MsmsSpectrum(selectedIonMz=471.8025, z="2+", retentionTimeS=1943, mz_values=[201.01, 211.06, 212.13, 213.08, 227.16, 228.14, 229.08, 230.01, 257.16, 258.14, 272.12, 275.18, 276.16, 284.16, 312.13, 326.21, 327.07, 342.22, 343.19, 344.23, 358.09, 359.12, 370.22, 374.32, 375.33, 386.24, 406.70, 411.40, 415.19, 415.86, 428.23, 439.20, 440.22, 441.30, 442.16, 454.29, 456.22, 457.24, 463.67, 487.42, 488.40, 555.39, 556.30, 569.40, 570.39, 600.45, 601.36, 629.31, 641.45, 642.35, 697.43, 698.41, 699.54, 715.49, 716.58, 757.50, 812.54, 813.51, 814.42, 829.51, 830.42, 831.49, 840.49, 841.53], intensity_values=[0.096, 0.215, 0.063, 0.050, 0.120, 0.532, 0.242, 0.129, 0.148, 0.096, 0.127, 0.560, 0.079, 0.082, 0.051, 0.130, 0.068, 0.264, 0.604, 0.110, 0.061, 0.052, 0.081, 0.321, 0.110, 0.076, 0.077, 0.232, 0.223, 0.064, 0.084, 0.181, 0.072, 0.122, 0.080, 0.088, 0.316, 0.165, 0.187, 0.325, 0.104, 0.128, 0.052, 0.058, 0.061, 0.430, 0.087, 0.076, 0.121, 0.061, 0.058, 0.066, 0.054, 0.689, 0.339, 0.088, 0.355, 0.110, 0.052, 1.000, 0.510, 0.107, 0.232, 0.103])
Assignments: 211.06 b2-NH3, 228.14 b2, 257.16 y2-H2O, 275.18 y2, 326.21 b3-NH3, 343.19 b3, 374.32 y3, 375.33 y3 M+1, 428.23 a4, 439.20 b4-NH3, 440.22 b4-NH3 M+1, 456.22 b4, 487.42 y4, 488.40 y4 M+1, 569.40 b5, 600.45 y5, 601.36 y5 M+1, 697.43 y6-H2O, 698.41 y6-NH3, 715.49 y6, 716.58 y6 M+1, 829.51 y7, 830.42 y7 M+1
Leading candidate: LNDLLVKK, 0.99
PTMs: none
Formula: C43H79N11O12
Monoisotopic mass: 941.5910 Da
Mass error: -0.6 ppm
Bond coverage: 6 of 7
Stretches of unproven order: none

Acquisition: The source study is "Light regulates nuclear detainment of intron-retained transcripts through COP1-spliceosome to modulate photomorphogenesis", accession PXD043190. Taxon: Arabidopsis thaliana. Immunoprecipitation of tagged DCS proteins, on-bead Lys-C/trypsin digestion, StageTip cleanup; Easy-nLC 1200 with a 35 cm C18 column, 75 min gradient; Orbitrap Eclipse DDA with HCD fragmentation and ion-trap MS2. Recorded for this sample: genotype: DCS6 overexpression (YFP tag); treatment: immunoprecipitation bait DCS6 (YFP tag). Proteins were digested with trypsin. Note that fragmentation was by HCD. Fragment tolerance: 0.5 m/z.